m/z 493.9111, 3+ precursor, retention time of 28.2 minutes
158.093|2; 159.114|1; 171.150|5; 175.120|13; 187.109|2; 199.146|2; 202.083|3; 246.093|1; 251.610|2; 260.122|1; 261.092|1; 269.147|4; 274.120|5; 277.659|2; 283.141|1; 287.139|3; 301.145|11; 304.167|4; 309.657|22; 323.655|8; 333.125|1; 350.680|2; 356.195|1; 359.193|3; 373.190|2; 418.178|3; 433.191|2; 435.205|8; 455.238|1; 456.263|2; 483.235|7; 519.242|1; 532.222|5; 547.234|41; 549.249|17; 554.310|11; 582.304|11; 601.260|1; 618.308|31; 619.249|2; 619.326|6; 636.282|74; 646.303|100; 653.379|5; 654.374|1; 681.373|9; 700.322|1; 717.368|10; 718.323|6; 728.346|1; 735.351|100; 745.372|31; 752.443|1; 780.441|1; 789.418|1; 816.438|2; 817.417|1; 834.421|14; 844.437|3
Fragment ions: 175.120 -> y(1) | 304.167 -> y(2) | 435.205 -> y(3) | 549.249 -> y(4) | 636.282 -> y(5) | 735.351 -> y(6) | 834.421 -> y(7) | 433.191 -> b(3) | 547.234 -> b(4) | 274.120 -> b(4)²⁺ | 646.303 -> b(5) | 323.655 -> b(5)²⁺ | 745.372 -> b(6) | 373.190 -> b(6)²⁺ | 844.437 -> b(7) | 158.093 -> y(1)-NH3 | 287.139 -> y(2)-NH3 | 418.178 -> y(3)-NH3 | 532.222 -> y(4)-NH3 | 619.249 -> y(5)-NH3 | 718.323 -> y(6)-NH3 | 483.235 -> b(4)-CH4SO | 582.304 -> b(5)-CH4SO | 681.373 -> b(6)-CH4SO | 728.346 -> b(6)-NH3 | 780.441 -> b(7)-CH4SO | 519.242 -> a(4) | 618.308 -> a(5) | 159.114 -> internal-VS-CO | 171.150 -> internal-VV-CO | 187.109 -> internal-VS | 199.146 -> internal-VV | 202.083 -> internal-SN | 246.093 -> internal-NM | 261.092 -> internal-ME | 333.125 -> internal-SNM
Interpretation: M[Oxidation]RENVVVSNMER
Confidence: almost certain, 99%
Modifications: oxidation on M1; Formula: C58H102N20O21S2; Explained intensity: 85%; Taxon: Homo sapiens; Residues whose order the peaks leave open: M1-E3

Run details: Organism(s): Homo sapiens. Protease: trypsin. Fragmentation used: HCD.